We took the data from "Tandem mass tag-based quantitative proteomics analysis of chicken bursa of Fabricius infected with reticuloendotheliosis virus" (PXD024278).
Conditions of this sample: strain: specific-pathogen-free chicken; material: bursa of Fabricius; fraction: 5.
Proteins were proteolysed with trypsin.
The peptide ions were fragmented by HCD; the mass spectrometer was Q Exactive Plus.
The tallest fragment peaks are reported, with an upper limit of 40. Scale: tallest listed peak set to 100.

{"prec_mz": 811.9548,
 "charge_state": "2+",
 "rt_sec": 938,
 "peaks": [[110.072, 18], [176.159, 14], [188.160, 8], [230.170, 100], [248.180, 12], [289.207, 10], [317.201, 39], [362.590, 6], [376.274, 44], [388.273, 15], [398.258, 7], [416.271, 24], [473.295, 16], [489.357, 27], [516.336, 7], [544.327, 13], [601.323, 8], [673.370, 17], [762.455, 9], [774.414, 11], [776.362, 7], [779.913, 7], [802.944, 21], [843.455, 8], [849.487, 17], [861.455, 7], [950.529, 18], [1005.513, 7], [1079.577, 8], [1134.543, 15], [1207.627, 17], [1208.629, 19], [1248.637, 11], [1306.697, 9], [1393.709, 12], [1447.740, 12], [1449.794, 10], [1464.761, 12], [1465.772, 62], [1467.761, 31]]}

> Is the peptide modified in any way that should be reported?
Yes, it bears a TMT 6/10/11-plex tag on the N-terminus and a TMT 6/10/11-plex tag on K12.

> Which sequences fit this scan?
[TMT6plex]-SVGAETSGSELK[TMT6plex] (confidence 99%)

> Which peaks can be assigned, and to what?
376.274: y1
489.357: y2
762.455: y5
849.487: y6
950.529: y7
1079.577: y8
1207.627: y10
1306.697: y11
317.201: b1
416.271: b2
473.295: b3
544.327: b4
673.370: b5
774.414: b6
861.455: b7
1005.513: b9
1134.543: b10
398.258: b2-H2O
289.207: a1
388.273: a2
516.336: a4
802.944: precursor-H2O++
230.170: whole tag
1208.629: y10 13C

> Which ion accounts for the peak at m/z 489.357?
m/z 489.357: y2, the last 2 residues (LK), charge 1+.

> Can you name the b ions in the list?
b1, b2, b3, b4, b5, b6, b7, b9 and b10.

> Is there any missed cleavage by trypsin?
No, none.

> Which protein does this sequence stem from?
LDL receptor related protein 3 (LRP3, A0A8V0ZVZ5), residues 716 to 727.